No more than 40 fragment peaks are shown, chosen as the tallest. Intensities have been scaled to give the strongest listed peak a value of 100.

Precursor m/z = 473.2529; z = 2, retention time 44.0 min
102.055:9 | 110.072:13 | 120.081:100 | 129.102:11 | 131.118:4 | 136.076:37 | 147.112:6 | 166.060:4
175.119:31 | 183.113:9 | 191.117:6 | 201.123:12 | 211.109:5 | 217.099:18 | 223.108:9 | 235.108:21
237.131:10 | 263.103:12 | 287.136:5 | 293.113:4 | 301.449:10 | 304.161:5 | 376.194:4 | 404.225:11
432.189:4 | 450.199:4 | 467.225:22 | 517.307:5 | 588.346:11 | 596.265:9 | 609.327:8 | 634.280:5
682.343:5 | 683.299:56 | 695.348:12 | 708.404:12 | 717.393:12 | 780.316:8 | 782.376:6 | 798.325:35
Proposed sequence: EVEALTQR
Posterior probability: 99%
Modified residues: none
Calculated monoisotopic mass: 944.4927 Da
Precursor error: -1.5 ppm
Intensity explained: 17%
Bonds covered: 5 of 7
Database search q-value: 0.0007
Order not shown by the fragments: E1-V2, T6-Q7
Labelled peaks:
102.055:9 <a1> | 110.072:13 <n/a> | 120.081:100 <n/a> | 129.102:11 <n/a> | 131.118:4 <n/a> | 136.076:37 <n/a> | 147.112:6 <n/a> | 166.060:4 <n/a>
175.119:31 <y1> | 183.113:9 <n/a> | 191.117:6 <n/a> | 201.123:12 <a2> | 211.109:5 <b2-H2O> | 217.099:18 <n/a> | 223.108:9 <n/a> | 235.108:21 <n/a>
237.131:10 <n/a> | 263.103:12 <n/a> | 287.136:5 <n/a> | 293.113:4 <n/a> | 301.449:10 <n/a> | 304.161:5 <n/a> | 376.194:4 <n/a> | 404.225:11 <y3>
432.189:4 <n/a> | 450.199:4 <n/a> | 467.225:22 <n/a> | 517.307:5 <y4> | 588.346:11 <y5> | 596.265:9 <n/a> | 609.327:8 <n/a> | 634.280:5 <n/a>
682.343:5 <n/a> | 683.299:56 <n/a> | 695.348:12 <n/a> | 708.404:12 <n/a> | 717.393:12 <y6> | 780.316:8 <n/a> | 782.376:6 <n/a> | 798.325:35 <n/a>

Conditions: The analysed material came from Sus scrofa domesticus. The proteins were cleaved with trypsin. Which instrument and fragmentation? Q Exactive HF and HCD.